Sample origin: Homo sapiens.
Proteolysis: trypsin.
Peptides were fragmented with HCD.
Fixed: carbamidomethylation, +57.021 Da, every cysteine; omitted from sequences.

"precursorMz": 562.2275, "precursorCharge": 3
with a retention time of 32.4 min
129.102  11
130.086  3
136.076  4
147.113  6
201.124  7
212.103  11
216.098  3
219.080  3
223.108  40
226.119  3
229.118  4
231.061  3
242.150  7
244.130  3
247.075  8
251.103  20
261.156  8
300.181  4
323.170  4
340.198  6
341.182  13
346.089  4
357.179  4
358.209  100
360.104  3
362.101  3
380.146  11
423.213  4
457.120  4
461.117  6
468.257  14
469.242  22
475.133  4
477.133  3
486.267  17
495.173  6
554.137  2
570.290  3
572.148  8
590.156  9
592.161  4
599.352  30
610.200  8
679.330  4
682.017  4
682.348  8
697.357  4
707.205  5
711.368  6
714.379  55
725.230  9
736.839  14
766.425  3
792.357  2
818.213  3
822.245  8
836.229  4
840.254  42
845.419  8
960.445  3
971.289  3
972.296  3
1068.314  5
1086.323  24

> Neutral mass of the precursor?
Neutral mass: 1683.661 Da; formula: (m/z − 1.00728) × 3.

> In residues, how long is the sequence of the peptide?
Number of residues: 14.

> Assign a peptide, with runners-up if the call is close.
SYEDDDDMDLQPNK
ID confidence: almost certain
Could also be: none

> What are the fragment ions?
129.102 -> y1-H2O | 130.086 -> y1-NH3 | 136.076 -> imm. Y | 147.113 -> y1 | 201.124 -> internal DL-CO | 212.103 -> internal PN | 219.080 -> internal DM-CO | 223.108 -> a2 | 226.119 -> internal QP | 229.118 -> internal DL | 231.061 -> internal DD | 242.150 -> internal LQ | 244.130 -> y2-NH3 | 247.075 -> internal DM | 251.103 -> b2 | 261.156 -> y2 | 300.181 -> y5++ | 340.198 -> y3-H2O | 341.182 -> y3-NH3 | 346.089 -> internal DDD | 357.179 -> internal DLQ | 358.209 -> y3 | 360.104 -> internal EDD | 362.101 -> internal DDM | 380.146 -> b3 | 423.213 -> y7++ | 461.117 -> internal DDDD | 468.257 -> y4-H2O | 469.242 -> y4-NH3 | 475.133 -> internal EDDD | 486.267 -> y4 | 495.173 -> b4 | 599.352 -> y5 | 610.200 -> b5 | 697.357 -> y6-NH3 | 714.379 -> y6 | 725.230 -> b6 | 822.245 -> b7-H2O | 840.254 -> b7 | 845.419 -> y7 | 960.445 -> y8 | 971.289 -> b8 | 972.296 -> b8 isotope | 1068.314 -> b9-H2O | 1086.323 -> b9

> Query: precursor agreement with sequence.
theoretical_mz=562.2263; error=+2.2 ppm.